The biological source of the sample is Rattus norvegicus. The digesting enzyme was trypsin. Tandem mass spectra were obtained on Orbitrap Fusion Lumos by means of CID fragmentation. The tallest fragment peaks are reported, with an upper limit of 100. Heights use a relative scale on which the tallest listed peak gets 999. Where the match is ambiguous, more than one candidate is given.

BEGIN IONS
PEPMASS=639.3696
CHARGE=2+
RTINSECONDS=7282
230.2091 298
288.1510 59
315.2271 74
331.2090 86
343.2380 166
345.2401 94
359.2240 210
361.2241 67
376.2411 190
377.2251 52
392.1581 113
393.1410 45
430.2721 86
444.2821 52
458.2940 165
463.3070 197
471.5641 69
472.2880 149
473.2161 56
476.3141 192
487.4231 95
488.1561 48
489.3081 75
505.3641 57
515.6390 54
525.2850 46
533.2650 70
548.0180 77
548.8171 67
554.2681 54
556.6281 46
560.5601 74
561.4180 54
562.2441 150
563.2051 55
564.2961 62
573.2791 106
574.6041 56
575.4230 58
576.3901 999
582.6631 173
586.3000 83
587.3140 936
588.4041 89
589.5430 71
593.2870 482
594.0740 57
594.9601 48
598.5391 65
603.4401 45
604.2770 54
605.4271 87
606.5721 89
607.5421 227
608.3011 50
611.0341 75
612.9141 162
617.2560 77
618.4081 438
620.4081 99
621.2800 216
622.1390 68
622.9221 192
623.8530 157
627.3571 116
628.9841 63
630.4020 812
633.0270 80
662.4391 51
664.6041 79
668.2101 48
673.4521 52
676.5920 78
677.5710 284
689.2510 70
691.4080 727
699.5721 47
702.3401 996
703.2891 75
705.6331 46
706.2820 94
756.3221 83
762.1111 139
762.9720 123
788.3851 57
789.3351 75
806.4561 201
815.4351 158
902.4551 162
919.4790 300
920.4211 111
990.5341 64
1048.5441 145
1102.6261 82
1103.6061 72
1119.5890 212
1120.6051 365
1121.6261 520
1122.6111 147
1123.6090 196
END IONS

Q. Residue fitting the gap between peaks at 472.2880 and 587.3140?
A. With a residue mass of 115.0269, aspartate (D) matches the gap of 115.0260.

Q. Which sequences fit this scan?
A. {"[TMT6plex]-ELDDLSK[TMT6plex]": 0.98}

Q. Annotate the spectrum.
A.
- 331.2090: a1
- 359.2240: b1
- 444.2821: a2
- 463.3070: y2
- 472.2880: b2
- 576.3901: y3
- 587.3140: b3
- 691.4080: y4
- 702.3401: b4
- 806.4561: y5
- 815.4351: b5
- 902.4551: b6

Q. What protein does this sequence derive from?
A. Ubiquitin/ISG15-conjugating enzyme E2 L6 (Ube2l6, Q4V8J2), residues 10 to 16.

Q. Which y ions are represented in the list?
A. y2, y3, y4 and y5.

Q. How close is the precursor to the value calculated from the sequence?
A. Referenced to the computed m/z of 639.3713, the error is -2.6 ppm.